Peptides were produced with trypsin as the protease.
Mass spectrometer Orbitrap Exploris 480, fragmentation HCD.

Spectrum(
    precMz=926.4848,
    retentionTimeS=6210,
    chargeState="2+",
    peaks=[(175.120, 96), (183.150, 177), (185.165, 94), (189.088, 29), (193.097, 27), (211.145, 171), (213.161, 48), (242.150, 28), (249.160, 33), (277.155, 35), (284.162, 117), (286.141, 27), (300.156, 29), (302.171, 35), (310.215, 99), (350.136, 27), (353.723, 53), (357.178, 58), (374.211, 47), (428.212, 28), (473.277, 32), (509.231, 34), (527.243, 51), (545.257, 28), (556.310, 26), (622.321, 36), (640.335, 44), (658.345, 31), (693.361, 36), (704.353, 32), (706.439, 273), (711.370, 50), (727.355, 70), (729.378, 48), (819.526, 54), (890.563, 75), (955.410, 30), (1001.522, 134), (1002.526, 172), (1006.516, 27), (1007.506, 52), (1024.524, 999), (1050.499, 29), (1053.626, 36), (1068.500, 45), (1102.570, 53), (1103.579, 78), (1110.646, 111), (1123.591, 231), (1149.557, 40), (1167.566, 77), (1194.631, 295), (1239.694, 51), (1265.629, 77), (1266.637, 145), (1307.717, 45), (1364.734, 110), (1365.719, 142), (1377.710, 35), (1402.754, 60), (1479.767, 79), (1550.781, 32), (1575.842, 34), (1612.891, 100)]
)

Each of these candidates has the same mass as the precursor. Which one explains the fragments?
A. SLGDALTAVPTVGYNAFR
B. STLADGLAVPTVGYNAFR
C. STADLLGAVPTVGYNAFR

Candidate B. b and y ions matched: 8 for A, 13 for B and 9 for C.

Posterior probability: 99%
Explained peaks:
175.120  y1
727.355  y6
1024.524  y9
1123.591  y10
1194.631  y11
1307.717  y12
1364.734  y13
1479.767  y14
189.088  b2
302.171  b3
545.257  b6
658.345  b7
729.378  b8
1006.516  y9-H2O
1007.506  y9-NH3
284.162  b3-H2O
527.243  b6-H2O
640.335  b7-H2O
711.370  b8-H2O
242.150  GLA internal
286.141  DGL internal
300.156  LAD internal
357.178  LADG internal